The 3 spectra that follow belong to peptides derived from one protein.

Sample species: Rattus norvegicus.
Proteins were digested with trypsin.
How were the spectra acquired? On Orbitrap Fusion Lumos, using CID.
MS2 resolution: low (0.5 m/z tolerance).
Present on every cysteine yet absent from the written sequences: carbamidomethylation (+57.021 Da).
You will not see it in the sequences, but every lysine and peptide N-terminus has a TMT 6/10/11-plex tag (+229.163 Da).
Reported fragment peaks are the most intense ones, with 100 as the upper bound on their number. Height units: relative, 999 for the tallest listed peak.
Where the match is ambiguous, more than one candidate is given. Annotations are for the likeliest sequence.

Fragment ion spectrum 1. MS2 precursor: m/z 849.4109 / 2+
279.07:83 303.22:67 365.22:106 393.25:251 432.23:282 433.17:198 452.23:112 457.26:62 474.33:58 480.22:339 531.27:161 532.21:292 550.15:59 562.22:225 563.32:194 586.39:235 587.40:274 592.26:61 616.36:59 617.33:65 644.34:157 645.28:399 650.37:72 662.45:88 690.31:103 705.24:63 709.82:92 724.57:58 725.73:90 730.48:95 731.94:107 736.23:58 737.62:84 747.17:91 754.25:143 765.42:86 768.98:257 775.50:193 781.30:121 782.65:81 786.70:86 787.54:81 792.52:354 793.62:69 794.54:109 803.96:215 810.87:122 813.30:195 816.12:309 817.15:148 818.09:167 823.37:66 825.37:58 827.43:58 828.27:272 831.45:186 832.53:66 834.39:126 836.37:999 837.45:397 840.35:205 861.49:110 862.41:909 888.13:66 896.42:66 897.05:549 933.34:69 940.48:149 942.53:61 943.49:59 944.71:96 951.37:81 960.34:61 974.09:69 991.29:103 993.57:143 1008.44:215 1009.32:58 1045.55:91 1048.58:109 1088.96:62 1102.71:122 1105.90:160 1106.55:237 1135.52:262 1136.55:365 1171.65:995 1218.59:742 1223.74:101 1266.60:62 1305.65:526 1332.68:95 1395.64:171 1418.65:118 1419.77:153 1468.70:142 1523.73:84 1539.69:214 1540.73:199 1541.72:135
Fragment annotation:
| m/z | ion |
|---|---|
| 303.22 | y3+ +AGR |
| 432.23 | y4+ +E |
| 592.26 | y5+ +C |
| 705.24 | y6+ +L |
| 836.37 | y7+ +M |
| 951.37 | y8+ +D |
| 1008.44 | y9+ +G |
| 1218.59 | y11+ +PL |
| 1305.65 | y12+ +S |
| 393.25 | b1+ +Y |
| 480.22 | b2+ +S |
| 690.31 | b4+ +PL |
| 862.41 | b6+ +GD |
| 993.57 | b7+ +M |
| 1106.55 | b8+ +L |
| 1266.60 | b9+ +C |
| 1395.64 | b10+ +E |
| 1523.73 | b12+ +AG |
| 933.34 | y8-H2O+ |
| 365.22 | a1+ |
| 452.23 | a2+ |
| 662.45 | a4+ |
| 840.35 | p-H2O++ |
| 837.45 | y7+ 13C |
| 1009.32 | y9+ 13C |
Match: YSPLGDMLCEAGR
P(correct): 99%

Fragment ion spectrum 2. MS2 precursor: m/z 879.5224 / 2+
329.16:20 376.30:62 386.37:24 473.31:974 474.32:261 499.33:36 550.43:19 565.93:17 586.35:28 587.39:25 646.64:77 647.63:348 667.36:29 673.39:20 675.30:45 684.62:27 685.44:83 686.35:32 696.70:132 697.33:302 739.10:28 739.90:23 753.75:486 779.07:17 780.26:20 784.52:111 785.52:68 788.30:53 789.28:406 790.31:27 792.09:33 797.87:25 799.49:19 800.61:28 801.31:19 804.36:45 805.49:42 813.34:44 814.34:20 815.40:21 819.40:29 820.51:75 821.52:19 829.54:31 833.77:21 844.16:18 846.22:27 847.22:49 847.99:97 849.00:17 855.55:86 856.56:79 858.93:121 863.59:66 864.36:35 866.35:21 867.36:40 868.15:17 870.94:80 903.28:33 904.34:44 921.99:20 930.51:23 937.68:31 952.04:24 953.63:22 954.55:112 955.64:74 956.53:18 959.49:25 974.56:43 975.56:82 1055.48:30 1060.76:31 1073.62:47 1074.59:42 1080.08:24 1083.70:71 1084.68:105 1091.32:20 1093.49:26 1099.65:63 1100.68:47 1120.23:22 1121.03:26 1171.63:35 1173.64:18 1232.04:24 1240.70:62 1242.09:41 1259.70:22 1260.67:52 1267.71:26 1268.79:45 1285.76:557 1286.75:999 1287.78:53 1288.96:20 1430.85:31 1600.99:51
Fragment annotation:
| m/z | ion |
|---|---|
| 376.30 | y1+ +K |
| 473.31 | y2+ +P |
| 675.30 | y4+ +SD |
| 804.36 | y5+ +E |
| 974.56 | y7+ +AV |
| 1073.62 | y8+ +V |
| 1259.70 | y10+ +SV |
| 329.16 | b1+ +V |
| 386.37 | b2+ +G |
| 499.33 | b3+ +I |
| 586.35 | b4+ +S |
| 685.44 | b5+ +V |
| 784.52 | b6+ +V |
| 855.55 | b7+ +A |
| 954.55 | b8+ +V |
| 1083.70 | b9+ +E |
| 1285.76 | b11+ +SD |
| 667.36 | b5-H2O+ |
| 1267.71 | b11-H2O+ |
| 474.32 | y2+ 13C |
| 686.35 | b5+ 13C |
| 785.52 | b6+ 13C |
| 955.64 | b8+ 13C |
Match: VGISVVAVESDPK
P(correct): 99%

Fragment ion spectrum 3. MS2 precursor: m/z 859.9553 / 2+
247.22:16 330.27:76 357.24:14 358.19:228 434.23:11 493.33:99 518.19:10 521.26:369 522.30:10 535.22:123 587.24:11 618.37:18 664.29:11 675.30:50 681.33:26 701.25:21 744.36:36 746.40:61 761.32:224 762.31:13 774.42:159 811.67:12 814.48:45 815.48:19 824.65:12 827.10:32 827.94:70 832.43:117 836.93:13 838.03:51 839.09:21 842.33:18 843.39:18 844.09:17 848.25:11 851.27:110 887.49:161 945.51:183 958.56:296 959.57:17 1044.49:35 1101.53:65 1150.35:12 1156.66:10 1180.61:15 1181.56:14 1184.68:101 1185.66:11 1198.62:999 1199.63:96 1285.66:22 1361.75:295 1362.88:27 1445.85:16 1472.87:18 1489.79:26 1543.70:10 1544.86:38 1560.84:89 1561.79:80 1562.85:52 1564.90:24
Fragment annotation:
| m/z | ion |
|---|---|
| 434.23 | y3+ +CVR |
| 535.22 | y4+ +T |
| 664.29 | y5+ +E |
| 761.32 | y6+ +P |
| 832.43 | y7+ +A |
| 945.51 | y8+ +L |
| 1044.49 | y9+ +V |
| 1101.53 | y10+ +G |
| 1198.62 | y11+ +P |
| 1361.75 | y12+ +Y |
| 681.33 | y12++ |
| 358.19 | b1+ +Q |
| 521.26 | b2+ +Y |
| 675.30 | b4+ +PG |
| 774.42 | b5+ +V |
| 887.49 | b6+ +L |
| 958.56 | b7+ +A |
| 1184.68 | b9+ +PE |
| 1285.66 | b10+ +T |
| 1544.86 | b12+ +CV |
| 744.36 | y6-NH3+ |
| 814.48 | y7-H2O+ |
| 1180.61 | y11-H2O+ |
| 330.27 | a1+ |
| 493.33 | a2+ |
| 746.40 | a5+ |
| 851.27 | p-H2O++ |
| 522.30 | b2+ 13C |
| 762.31 | y6+ 13C |
| 815.48 | y7-H2O+ 13C |
| 959.57 | b7+ 13C |
| 1185.66 | b9+ 13C |
| 1199.63 | y11+ 13C |
| 1362.88 | y12+ 13C |
Match: QYPGVLAPETCVR
P(correct): 99%

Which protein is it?
Peroxisomal bifunctional enzyme (Ehhadh, P07896).

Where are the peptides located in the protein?
QYPGVLAPETCVR (222-234), VGISVVAVESDPK (318-330), YSPLGDMLCEAGR (557-569).

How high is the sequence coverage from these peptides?
Out of 722 residues, 39; that is 5%.